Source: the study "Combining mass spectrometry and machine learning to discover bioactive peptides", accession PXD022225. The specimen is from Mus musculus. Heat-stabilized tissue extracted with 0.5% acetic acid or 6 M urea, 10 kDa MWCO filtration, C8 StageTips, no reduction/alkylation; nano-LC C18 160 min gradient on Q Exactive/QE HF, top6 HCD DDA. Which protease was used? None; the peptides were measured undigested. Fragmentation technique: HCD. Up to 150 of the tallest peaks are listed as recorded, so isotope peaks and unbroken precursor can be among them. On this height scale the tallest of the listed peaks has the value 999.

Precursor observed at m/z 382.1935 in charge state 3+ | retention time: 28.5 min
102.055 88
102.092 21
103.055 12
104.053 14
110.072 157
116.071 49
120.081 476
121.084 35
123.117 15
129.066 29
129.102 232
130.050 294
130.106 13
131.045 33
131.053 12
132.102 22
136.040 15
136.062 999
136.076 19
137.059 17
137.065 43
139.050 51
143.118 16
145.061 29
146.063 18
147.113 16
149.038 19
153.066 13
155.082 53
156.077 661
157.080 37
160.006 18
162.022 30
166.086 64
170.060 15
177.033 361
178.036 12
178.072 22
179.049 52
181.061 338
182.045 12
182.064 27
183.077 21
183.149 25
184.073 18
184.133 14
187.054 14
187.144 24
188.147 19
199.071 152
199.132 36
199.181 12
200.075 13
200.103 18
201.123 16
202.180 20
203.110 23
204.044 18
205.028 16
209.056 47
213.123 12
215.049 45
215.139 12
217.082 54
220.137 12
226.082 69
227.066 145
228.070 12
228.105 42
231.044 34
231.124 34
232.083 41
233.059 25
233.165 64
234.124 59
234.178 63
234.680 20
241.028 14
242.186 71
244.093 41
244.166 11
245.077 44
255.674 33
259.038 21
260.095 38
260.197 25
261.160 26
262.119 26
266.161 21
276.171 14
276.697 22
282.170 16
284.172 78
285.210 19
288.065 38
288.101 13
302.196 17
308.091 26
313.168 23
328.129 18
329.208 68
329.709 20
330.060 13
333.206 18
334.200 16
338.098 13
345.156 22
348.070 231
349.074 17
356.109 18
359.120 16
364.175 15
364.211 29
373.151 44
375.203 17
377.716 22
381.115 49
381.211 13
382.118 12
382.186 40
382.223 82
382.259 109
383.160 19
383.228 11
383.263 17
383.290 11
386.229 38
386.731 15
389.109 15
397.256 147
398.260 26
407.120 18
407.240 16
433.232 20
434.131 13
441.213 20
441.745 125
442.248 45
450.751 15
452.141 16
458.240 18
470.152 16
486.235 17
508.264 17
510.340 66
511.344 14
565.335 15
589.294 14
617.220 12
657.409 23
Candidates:
1) EDENFILKH - 0.99
Modified residues: none | Theoretical neutral mass: 1143.5560 Da | Precursor mass error: +2.3 ppm | Explained intensity: 32% | Backbone bonds with an ion: 8 of 8 | Measured neutral mass: 1143.559 Da | Residues the ladder does not order: none
What each peak is:
- a1, 102.055
- imm H, 110.072
- imm F, 120.081
- imm F M+1, 121.084
- y1, 156.077
- y1 M+1, 157.080
- y3²⁺, 199.132
- a2, 217.082
- b2-H2O, 227.066
- b2-H2O M+1, 228.070
- b2, 245.077
- y4²⁺, 255.674
- y2-H2O, 266.161
- y2, 284.172
- y5²⁺, 329.208
- y5²⁺ M+1, 329.709
- b3-H2O, 356.109
- internal-DEN, 359.120
- internal-NFI, 375.203
- y6-NH3²⁺, 377.716
- y6²⁺, 386.229
- y6²⁺ M+1, 386.731
- y3, 397.256
- y3 M+1, 398.260
- y7-H2O²⁺, 441.745
- y7-H2O²⁺ M+1, 442.248
- y7²⁺, 450.751
- b4-H2O, 470.152
- y8²⁺, 508.264
- y4, 510.340
- y4 M+1, 511.344
- b5-H2O, 617.220
- y5, 657.409